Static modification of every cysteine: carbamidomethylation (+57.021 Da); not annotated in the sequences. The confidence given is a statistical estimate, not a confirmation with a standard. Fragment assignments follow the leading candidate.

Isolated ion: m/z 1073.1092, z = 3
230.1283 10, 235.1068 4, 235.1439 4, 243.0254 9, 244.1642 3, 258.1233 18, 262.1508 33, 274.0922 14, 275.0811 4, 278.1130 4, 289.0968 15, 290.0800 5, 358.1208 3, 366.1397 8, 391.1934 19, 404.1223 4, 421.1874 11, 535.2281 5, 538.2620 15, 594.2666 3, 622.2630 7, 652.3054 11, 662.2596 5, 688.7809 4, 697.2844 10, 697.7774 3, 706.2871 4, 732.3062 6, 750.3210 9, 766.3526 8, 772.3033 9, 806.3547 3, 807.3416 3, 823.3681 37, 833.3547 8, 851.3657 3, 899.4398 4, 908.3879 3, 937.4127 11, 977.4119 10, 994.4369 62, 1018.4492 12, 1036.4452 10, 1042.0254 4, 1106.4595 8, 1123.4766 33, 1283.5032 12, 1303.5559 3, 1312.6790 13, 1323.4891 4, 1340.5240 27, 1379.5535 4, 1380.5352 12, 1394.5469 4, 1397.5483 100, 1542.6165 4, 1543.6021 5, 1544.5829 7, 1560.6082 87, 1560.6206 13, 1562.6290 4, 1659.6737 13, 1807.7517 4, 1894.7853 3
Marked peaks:
* 262.1508 = y2 +SR
* 391.1934 = y3 +E
* 538.2620 = y4 +F
* 652.3054 = y5 +N
* 766.3526 = y6 +N
* 823.3681 = y7 +G
* 937.4127 = y8 +N
* 994.4369 = y9 +G
* 1123.4766 = y10 +E
* 1283.5032 = y11 +C
* 1340.5240 = y12 +G
* 1397.5483 = y13 +G
* 1560.6082 = y14 +Y
* 1659.6737 = y15 +V
* 258.1233 = b2 +WA
* 421.1874 = b3 +Y
* 535.2281 = b4 +N
* 622.2630 = b5 +S
* 750.3210 = b6 +Q
* 851.3657 = b7 +T
* 908.3879 = b8 +G
* 1036.4452 = b9 +Q
* 977.4119 = y9-NH3
* 1106.4595 = y10-NH3
* 1323.4891 = y12-NH3
* 662.2596 = y12-NH3^2+
* 1379.5535 = y13-H2O
* 1380.5352 = y13-NH3
* 1542.6165 = y14-H2O
* 1543.6021 = y14-NH3
* 772.3033 = y14-NH3^2+
* 732.3062 = b6-H2O
* 833.3547 = b7-H2O
* 1394.5469 = b12-NH3
* 230.1283 = a2
* 594.2666 = a5
* 235.1068 = int AY
* 275.0811 = int GGC
* 278.1130 = int YN
* 289.0968 = int QC
* 290.0800 = int CE
* 404.1223 = int GGCE
Proposed sequence: WAYNSQTGQCQSFVYGGCEGNGNNFESR - 99%
Modified residues: only the fixed ones | Formula: C135H189N41O48S2 | Theoretical neutral mass: 3216.3050 Da | Precursor mass error: +0.2 ppm | Cleavages seen: 22 of 27 | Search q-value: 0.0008 | Species: Homo sapiens | Observed mass: 3216.306 Da

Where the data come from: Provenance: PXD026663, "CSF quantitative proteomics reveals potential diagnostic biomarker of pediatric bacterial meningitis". Organism: Homo sapiens. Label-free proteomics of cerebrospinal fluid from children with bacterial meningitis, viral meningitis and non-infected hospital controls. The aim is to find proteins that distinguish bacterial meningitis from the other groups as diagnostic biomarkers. Cleaved with trypsin. Spectrometer: Q Exactive. Processing: isotope clusters collapsed and converted to charge 1; other peaks left as measured.